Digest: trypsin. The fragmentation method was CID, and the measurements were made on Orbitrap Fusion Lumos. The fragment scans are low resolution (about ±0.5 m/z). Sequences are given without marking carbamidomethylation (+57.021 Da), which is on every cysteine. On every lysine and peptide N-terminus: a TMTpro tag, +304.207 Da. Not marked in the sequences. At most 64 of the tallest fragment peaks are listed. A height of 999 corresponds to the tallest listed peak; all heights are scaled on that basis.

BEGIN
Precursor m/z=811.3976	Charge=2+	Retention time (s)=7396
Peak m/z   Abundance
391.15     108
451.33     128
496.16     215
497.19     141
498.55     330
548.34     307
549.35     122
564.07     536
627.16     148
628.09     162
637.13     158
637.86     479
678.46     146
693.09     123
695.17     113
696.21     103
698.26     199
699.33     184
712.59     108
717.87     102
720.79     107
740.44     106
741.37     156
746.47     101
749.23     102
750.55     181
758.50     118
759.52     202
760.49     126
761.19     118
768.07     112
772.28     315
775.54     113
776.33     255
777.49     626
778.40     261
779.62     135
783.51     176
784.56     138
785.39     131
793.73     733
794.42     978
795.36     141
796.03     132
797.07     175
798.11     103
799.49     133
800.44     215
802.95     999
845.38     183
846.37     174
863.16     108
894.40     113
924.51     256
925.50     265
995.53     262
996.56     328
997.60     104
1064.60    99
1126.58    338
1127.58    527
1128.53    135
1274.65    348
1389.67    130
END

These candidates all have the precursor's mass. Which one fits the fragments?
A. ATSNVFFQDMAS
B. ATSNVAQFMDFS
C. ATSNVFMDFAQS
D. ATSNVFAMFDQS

D. Counting the matched b and y ions gives 6 for A, 4 for B, 6 for C and 10 for D.

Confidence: 99%
Peak identities:
y4: 496.16
y5: 627.16
y6: 698.26
y7: 845.38
b4: 678.46
b5: 777.49
b6: 924.51
b7: 995.53
b8: 1126.58
b5-18: 759.52
b5 M+1: 778.40